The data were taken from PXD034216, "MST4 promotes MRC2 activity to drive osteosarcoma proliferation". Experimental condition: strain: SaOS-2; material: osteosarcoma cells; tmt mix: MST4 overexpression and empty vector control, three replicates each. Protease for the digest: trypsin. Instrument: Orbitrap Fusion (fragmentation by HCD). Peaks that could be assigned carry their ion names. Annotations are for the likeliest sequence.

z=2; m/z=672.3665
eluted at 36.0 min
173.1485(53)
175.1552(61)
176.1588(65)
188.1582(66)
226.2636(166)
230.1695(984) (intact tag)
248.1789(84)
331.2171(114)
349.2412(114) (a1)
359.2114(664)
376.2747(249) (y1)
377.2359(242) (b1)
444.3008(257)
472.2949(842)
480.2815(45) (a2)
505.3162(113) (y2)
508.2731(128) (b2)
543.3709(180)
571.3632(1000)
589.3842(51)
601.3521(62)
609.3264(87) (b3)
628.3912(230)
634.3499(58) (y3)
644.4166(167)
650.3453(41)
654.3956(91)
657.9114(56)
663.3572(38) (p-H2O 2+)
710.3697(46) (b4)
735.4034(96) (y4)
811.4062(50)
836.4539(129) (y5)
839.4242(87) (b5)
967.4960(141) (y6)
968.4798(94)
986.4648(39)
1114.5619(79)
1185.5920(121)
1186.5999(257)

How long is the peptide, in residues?
Peptide length = 7 residues.

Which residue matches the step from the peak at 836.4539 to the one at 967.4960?
Taking the difference yields 131.0421, in agreement with methionine (M), residue mass 131.0405.

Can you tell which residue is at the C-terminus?
Lysine, K.

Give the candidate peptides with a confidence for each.
(tmt)-FMTTEEK(tmt) (99%)